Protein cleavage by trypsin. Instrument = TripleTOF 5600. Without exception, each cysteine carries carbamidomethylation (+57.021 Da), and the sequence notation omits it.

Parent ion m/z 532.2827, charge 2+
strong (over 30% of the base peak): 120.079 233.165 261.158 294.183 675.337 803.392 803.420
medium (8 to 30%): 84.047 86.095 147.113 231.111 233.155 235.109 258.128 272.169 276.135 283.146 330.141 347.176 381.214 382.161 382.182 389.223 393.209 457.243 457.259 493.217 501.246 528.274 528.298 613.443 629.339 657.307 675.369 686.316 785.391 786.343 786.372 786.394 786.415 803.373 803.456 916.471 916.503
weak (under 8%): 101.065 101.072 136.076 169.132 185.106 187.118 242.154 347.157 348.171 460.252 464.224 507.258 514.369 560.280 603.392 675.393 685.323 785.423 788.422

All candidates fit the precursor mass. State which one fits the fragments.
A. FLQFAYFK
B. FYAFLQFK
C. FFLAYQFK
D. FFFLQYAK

It is A, FLQFAYFK. Count the b and y ions that match: 9 for A, 4 for B, 3 for C and 3 for D.

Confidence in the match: near certain, 99%
Labelled peaks:
147.113 y1
294.183 y2
457.243 y3
528.274 y4
675.337 y5
803.420 y6
916.503 y7
261.158 b2
389.223 b3
786.372 y6-NH3
233.165 a2
235.109 internal AY
276.135 internal QF
460.252 internal LQFA
86.095 imm. L/I
101.072 imm. Q
120.079 imm. F
136.076 imm. Y